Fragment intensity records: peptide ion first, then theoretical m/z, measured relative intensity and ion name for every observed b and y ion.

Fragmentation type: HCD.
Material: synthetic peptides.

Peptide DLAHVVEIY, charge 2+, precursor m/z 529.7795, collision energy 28
182.081|83.0 [y1]
229.118|2.0 [b2]
295.165|12.0 [y2]
382.701|5.0 [b7++]
437.214|11.0 [b4]
536.283|26.0 [b5]
635.351|18.0 [b6]
764.394|100.0 [b7]
877.478|49.0 [b8]

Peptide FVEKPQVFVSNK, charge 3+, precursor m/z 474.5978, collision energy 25
147.113|2.0 [y1]
247.144|20.0 [b2]
261.156|2.0 [y2]
297.666|3.0 [y5++]
348.188|8.0 [y3]
365.200|2.0 [b6++]
414.734|3.0 [b7++]
447.256|9.0 [y4]
459.756|17.0 [y8++]
523.803|12.0 [y9++]
588.325|100.0 [y10++]
594.325|16.0 [y5]
637.859|47.0 [y11++]
693.393|5.0 [y6]
729.393|6.0 [b6]
821.452|1.0 [y7]
828.461|6.0 [b7]
918.504|38.0 [y8]
975.530|1.0 [b8]

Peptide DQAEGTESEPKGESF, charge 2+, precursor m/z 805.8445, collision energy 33
166.086|9.0 [y1]
244.093|100.0 [b2]
253.118|14.0 [y2]
315.130|38.0 [b3]
444.173|8.0 [b4]
501.194|2.0 [b5]
602.242|2.0 [b6]
664.330|93.0 [y6]
731.284|1.0 [b7]
793.373|5.0 [y7]
880.405|14.0 [y8]
1009.447|8.0 [y9]
1110.495|7.0 [y10]
1167.516|19.0 [y11]
1296.559|7.0 [y12]
1358.571|1.0 [b13]
1367.596|5.0 [y13]

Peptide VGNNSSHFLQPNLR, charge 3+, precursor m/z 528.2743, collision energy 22
157.097|15.8 [b2]
250.153|10.5 [y4++]
499.299|52.6 [y4]
542.762|15.8 [b10++]
599.820|10.5 [y10++]
627.357|10.5 [y5]
656.841|15.8 [y11++]
713.863|36.8 [y12++]
740.441|5.3 [y6]
742.374|100.0 [y13++]

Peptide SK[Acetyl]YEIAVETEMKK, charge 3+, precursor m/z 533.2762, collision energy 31
147.113|16.0 [y1]
211.108|1.0 [b3++]
258.145|64.0 [b2]
275.208|14.0 [y2]
318.673|9.0 [y5++]
367.690|2.0 [b6++]
383.194|7.0 [y6++]
406.248|17.0 [y3]
421.208|24.0 [b3]
432.728|18.0 [y7++]
468.247|11.0 [y8++]
524.789|21.0 [y9++]
535.291|16.0 [y4]
550.251|42.0 [b4]
589.310|10.0 [y10++]
636.339|59.0 [y5]
663.335|27.0 [b5]
670.842|58.0 [y11++]
734.372|34.0 [b6]
755.895|6.0 [y12++]
765.381|100.0 [y6]
833.440|5.0 [b7]
864.450|63.0 [y7]
935.487|55.0 [y8]
1048.571|29.0 [y9]
1177.613|6.0 [y10]

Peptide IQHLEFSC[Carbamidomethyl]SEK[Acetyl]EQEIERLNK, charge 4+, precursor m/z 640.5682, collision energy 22
147.113|1.0 [y1]
242.150|4.0 [b2]
311.171|5.0 [b5++]
379.209|4.0 [b3]
384.706|8.0 [b6++]
428.222|14.0 [b7++]
443.577|6.0 [y10+++]
486.591|3.0 [y11+++]
492.293|1.0 [b4]
508.237|16.0 [b8++]
515.288|6.0 [y8++]
515.602|17.0 [y12+++]
551.753|5.0 [b9++]
568.946|26.0 [y13+++]
579.809|22.0 [y9++]
597.956|20.0 [y14+++]
616.274|5.0 [b10++]
621.336|16.0 [b5]
646.979|17.0 [y15+++]
664.862|43.0 [y10++]
701.327|5.0 [b11++]
727.688|1.0 [y17+++]
729.383|30.0 [y11++]
765.848|1.0 [b12++]
768.404|16.0 [b6]
772.899|100.0 [y12++]
816.060|5.0 [y19+++]
852.915|45.0 [y13++]
855.436|10.0 [b7]
896.431|24.0 [y14++]
969.965|5.0 [y15++]
1015.467|4.0 [b8]

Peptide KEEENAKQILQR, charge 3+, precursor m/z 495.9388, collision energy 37
175.119|50.5 [y1]
258.145|11.3 [b2]
303.178|29.9 [y2]
387.187|10.3 [b3]
416.262|100.0 [y3]
516.230|8.2 [b4]
529.346|86.6 [y4]
657.404|77.3 [y5]
829.405|6.2 [b7]
957.464|6.2 [b8]

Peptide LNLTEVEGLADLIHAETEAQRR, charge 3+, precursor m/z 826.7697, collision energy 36
175.119|33.0 [y1]
228.134|100.0 [b2]
331.220|2.0 [y2]
341.218|14.0 [b3]
442.266|6.0 [b4]
480.746|2.0 [y8++]
530.316|10.0 [y4]
549.276|14.0 [y9++]
571.309|3.0 [b5]
605.818|8.0 [y10++]
659.358|2.0 [y5]
662.360|81.0 [y11++]
670.377|2.0 [b6]
719.873|9.0 [y12++]
755.392|16.0 [y13++]
760.406|6.0 [y6]
811.934|10.0 [y14++]
840.445|62.0 [y15++]
889.449|2.0 [y7]
904.966|50.0 [y16++]
954.500|47.0 [y17++]
960.486|7.0 [y8]
1010.515|16.0 [b19++]
1019.022|34.0 [y18++]
1069.545|39.0 [y19++]
1074.545|1.0 [b20++]
1097.545|7.0 [y9]
1126.088|15.0 [y20++]
1183.109|2.0 [y21++]
1210.629|2.0 [y10]
1438.740|1.0 [y12]

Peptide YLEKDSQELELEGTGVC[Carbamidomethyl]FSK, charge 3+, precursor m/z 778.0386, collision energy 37
147.113|25.0 [y1]
234.145|41.0 [y2]
277.155|39.0 [b2]
381.213|46.0 [y3]
406.197|13.0 [b3]
432.709|4.0 [b7++]
497.230|16.0 [b8++]
534.292|4.0 [b4]
541.244|100.0 [y4]
553.772|5.0 [b9++]
618.293|5.0 [b10++]
640.312|19.0 [y5]
649.319|14.0 [b5]
697.334|50.0 [y6]
736.351|10.0 [b6]
798.381|22.0 [y7]
855.403|94.0 [y8]
864.410|24.0 [b7]
976.451|12.0 [b17++]
984.445|41.0 [y9]
993.452|73.0 [b8]
1097.530|23.0 [y10]
1106.536|15.0 [b9]
1226.572|9.0 [y11]
1235.579|23.0 [b10]

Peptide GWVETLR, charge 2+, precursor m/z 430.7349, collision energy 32
175.119|22.0 [y1]
244.108|58.0 [b2]
288.203|4.0 [y2]
343.176|2.0 [b3]
389.251|22.0 [y3]
518.293|52.0 [y4]
617.362|100.0 [y5]

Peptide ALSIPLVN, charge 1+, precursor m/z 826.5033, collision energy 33
133.061|4.0 [y1]
185.128|11.0 [b2]
232.129|33.0 [y2]
272.160|25.0 [b3]
345.213|3.0 [y3]
385.245|2.0 [b4]
442.266|100.0 [y4]
482.297|3.0 [b5]
555.350|4.0 [y5]
595.381|1.0 [b6]

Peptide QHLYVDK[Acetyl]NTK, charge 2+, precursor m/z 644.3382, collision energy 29
147.113|10.0 [y1]
248.160|11.0 [y2]
266.125|27.0 [b2]
379.209|19.0 [b3]
532.309|31.0 [y4]
542.272|1.0 [b4]
571.285|1.0 [b9++]
580.309|21.0 [y9++]
647.336|41.0 [y5]
746.404|49.0 [y6]
756.367|4.0 [b6]
909.468|100.0 [y7]
1022.552|93.0 [y8]
1141.564|2.0 [b9]
1159.611|5.0 [y9]

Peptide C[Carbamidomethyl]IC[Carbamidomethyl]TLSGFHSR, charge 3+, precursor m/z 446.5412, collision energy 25
175.119|6.0 [y1]
200.109|3.0 [y3++]
262.151|13.0 [y2]
273.643|5.0 [y4++]
274.122|24.0 [b2]
302.154|8.0 [y5++]
345.670|21.0 [y6++]
399.210|20.0 [y3]
402.212|14.0 [y7++]
434.153|3.0 [b3]
452.735|22.0 [y8++]
532.751|100.0 [y9++]
535.200|6.0 [b4]
546.278|9.0 [y4]
589.293|10.0 [y10++]
603.300|32.0 [y5]
690.332|64.0 [y6]
803.416|35.0 [y7]
904.464|12.0 [y8]

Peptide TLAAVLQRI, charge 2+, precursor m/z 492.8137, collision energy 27
215.139|42.0 [b2]
286.176|19.0 [b3]
288.203|3.0 [y2]
314.711|2.0 [y5++]
357.213|9.0 [b4]
385.748|1.0 [y7++]
416.262|11.0 [y3]
456.282|3.0 [b5]
529.346|30.0 [y4]
628.414|26.0 [y5]
699.451|34.0 [y6]
770.488|100.0 [y7]
883.572|1.0 [y8]